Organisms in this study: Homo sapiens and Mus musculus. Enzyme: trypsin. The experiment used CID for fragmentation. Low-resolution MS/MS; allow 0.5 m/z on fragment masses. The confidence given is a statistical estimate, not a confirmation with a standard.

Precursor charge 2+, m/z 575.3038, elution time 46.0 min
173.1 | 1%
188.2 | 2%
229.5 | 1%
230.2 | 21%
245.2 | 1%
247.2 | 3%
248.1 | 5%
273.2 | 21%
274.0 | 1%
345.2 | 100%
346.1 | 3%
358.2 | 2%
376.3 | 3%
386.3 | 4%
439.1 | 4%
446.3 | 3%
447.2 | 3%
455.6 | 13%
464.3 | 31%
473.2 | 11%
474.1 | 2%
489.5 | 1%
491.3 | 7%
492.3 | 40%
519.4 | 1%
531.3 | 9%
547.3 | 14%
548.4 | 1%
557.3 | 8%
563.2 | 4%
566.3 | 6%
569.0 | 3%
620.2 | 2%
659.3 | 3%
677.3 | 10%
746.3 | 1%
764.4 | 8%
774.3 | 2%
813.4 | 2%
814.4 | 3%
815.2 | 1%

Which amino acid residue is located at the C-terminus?
It is lysine (K).

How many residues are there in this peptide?
Peptide length = 8 residues.

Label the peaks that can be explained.
- a_2, 245.2
- b_2, 273.2
- y_1, 376.3
- b_3, 386.3
- y_6^2+, 439.1
- b_4, 473.2
- b_4 M+1, 474.1
- y_2, 491.3
- p-H2O^2+, 566.3
- y_3, 620.2
- b_6, 659.3
- y_4, 677.3
- y_5, 764.4

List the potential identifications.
{"[+42.0106]-MVLSGEDK[+229.1629]": "near certain, 99%"}

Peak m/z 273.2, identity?
m/z 273.2 is assigned as b_2, that is, the first 2 residues (MV), charge 1+.

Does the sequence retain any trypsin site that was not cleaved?
No site was missed.